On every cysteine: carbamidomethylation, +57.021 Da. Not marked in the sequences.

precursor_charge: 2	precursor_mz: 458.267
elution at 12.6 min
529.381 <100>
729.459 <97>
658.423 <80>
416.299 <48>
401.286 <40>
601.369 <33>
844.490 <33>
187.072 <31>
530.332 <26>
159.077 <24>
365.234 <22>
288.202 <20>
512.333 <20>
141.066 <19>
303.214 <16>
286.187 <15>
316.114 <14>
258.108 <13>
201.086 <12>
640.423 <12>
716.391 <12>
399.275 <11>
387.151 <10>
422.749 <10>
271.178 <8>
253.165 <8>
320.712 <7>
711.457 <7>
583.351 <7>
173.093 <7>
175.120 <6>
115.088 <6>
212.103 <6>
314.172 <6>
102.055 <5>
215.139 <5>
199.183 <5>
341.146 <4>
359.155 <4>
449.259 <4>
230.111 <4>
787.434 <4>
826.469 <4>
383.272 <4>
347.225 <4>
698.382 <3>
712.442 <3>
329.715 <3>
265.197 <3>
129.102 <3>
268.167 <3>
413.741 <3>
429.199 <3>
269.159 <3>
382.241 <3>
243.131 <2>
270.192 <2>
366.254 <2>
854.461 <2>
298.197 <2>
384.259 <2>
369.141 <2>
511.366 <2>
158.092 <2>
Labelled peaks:
| m/z | ion |
|---|---|
| 303.214 | y2 +RK |
| 416.299 | y3 +L |
| 529.381 | y4 +I |
| 265.197 | y4 2+ |
| 658.423 | y5 +E |
| 329.715 | y5 2+ |
| 729.459 | y6 +A |
| 365.234 | y6 2+ |
| 844.490 | y7 +D |
| 422.749 | y7 2+ |
| 187.072 | b2 +AD |
| 258.108 | b3 +A |
| 387.151 | b4 +E |
| 129.102 | y1-H2O |
| 286.187 | y2-NH3 |
| 399.275 | y3-NH3 |
| 640.423 | y5-H2O |
| 320.712 | y5-H2O 2+ |
| 711.457 | y6-H2O |
| 712.442 | y6-NH3 |
| 826.469 | y7-H2O |
| 413.741 | y7-H2O 2+ |
| 369.141 | b4-H2O |
| 159.077 | a2 |
| 230.111 | a3 |
| 359.155 | a4 |
| 449.259 | p-H2O 2+ |
| 173.093 | internal-AE-CO |
| 201.086 | internal-AE |
| 270.192 | internal-LR |
| 314.172 | internal-AEI |
| 316.114 | internal-DAE |
| 429.199 | internal-DAEI |
| 102.055 | immonium E |
Best hit: ADAEILRK (prob. 99%)
Calculated monoisotopic mass: 914.5185 Da; Matched intensity: 70%; Bonds covered: 6 of 7; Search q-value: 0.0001; Source protein: Annexin (ANXA5, G1TED6); Position in protein: 19-26; Species: Oryctolagus cuniculus; Measured neutral mass: 914.519 Da; Order not shown by the fragments: R7-K8

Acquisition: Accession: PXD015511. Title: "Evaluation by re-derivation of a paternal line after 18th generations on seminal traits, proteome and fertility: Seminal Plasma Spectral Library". The biological source of the sample is Oryctolagus cuniculus. The digesting enzyme was trypsin. The measurements were made on TripleTOF 5600.